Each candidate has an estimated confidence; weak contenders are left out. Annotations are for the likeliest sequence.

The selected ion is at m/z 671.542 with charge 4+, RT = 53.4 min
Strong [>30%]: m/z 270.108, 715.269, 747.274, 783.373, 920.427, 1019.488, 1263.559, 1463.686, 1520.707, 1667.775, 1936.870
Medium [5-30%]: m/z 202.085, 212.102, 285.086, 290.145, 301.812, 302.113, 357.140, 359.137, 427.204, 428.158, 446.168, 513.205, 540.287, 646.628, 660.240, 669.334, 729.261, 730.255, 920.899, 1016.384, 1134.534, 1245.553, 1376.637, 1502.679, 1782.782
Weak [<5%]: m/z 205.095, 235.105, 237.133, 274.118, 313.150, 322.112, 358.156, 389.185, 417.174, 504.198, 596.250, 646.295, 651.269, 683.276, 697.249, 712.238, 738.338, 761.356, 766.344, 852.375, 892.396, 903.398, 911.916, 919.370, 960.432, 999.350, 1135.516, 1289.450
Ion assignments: y7 (920.427), y13 (1520.707), y6 (783.373), y10 (1263.559), y12 (1463.686), y8 (1019.488), y14 (1667.775), internal PGD (270.108), y17 (1936.870), b6 (747.274), y11 (1376.637), b5 (660.240), y3 (427.204), y9 (1134.534), y13-H2O (1502.679), internal PNM[+15.9949] (359.137), y4 (540.287), internal PN (212.102), b9 (1016.384), internal PNM[+15.9949]S (446.168), b2 (302.113), y5 (669.334), internal SPGD (357.140), y15 (1782.782), y2 (290.145), b6-H2O (729.261), y10-H2O (1245.553), b4 (513.205), b6-NH3 (730.255), y6-NH3 (766.344), y7-NH3 (903.398), y17-NH3²⁺ (960.432), internal PGDF (417.174), y17³⁺ (646.295), a2 (274.118), b6-CH4SO (683.276), b9-NH3 (999.350), internal FG (205.095), internal VH (237.133)
Proposed peptides:
1. WDPNM[+15.9949]SPGDFGSLEDVHNEIHDR (prob. 99%)
Matched intensity: 83%
Bond coverage: 18 of 22
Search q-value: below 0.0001
Measured neutral mass: 2682.139 Da
Order not shown by the fragments: W1-D2, P3-N4, P7-G8, D22-R23

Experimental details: Organism: Sordaria macrospora. Sample details: strain: R19027 (wild type); genotype: wild type; genome: PRJNA391581; material: mycelium; time: 7 days; medium: BMM liquid medium; method: trypsin digestion, pH 8. Cleavage enzyme: trypsin.